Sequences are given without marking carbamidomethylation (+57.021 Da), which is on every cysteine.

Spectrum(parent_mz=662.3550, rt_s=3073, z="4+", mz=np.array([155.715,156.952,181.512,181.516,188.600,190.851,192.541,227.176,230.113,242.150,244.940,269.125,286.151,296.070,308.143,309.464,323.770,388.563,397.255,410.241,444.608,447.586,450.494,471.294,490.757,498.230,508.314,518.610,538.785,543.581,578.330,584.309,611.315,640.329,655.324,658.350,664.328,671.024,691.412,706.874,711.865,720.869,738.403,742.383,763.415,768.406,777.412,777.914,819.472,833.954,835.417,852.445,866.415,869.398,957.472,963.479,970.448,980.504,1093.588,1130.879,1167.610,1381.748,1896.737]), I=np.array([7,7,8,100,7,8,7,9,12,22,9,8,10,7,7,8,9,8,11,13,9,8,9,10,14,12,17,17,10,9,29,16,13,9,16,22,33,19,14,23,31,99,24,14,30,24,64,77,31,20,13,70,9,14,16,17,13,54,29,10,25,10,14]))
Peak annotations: 720.87 [b_12^2] | 777.91 [b_13^2 13C] | 852.45 [y_7] | 777.41 [b_13^2] | 980.50 [y_8] | 664.33 [b_11^2] | 711.87 [b_12-H2O^2] | 1093.59 [y_9] | 768.41 [b_13-H2O^2] | 738.40 [y_6] | 242.15 [int(QL)] | 833.95 [b_14^2] | 963.48 [y_8-NH3] | 518.61 [b_13^3] | 508.31 [y_4] | 655.32 [b_11-H2O^2] | 869.40 [b_7] | 490.76 [y_8^2] | 835.42 [y_7-NH3] | 970.45 [b_8] | 611.32 [b_5] | 498.23 [b_4] | 230.11 [int(TQ)] | 538.79 [y_9-NH3^2] | 286.15 [b_2] | 471.29 [int(KTQL)] | 227.18 [int(LI)] | 269.13 [b_2-NH3]
Best hit: ERPDLEETKTQLIIQNTEFTIK
Certainty: almost certain, 99%
Elemental formula: C116H192N30O40
Explained intensity: 58%
Bonds covered: 12 of 21
Measured neutral mass: 2645.391 Da

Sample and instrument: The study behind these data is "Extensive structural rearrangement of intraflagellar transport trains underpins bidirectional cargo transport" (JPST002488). Material from Chlamydomonas reinhardtii was analysed. The sample: strain: CC-4422 (dhc1b-3, mt+); genotype: dhc1b-3 temperature-sensitive dynein-2 heavy chain mutant; material: cilia; treatment: 34 °C for 10 hours, in situ DSSO cross-linking; medium: Tris-acetate-phosphate (TAP); extract: DSSO cross-linked peptides, size exclusion chromatography fraction; fraction: SEC C4. The peptides come from proteins digested with trypsin. Tandem mass spectra were obtained on Orbitrap Eclipse.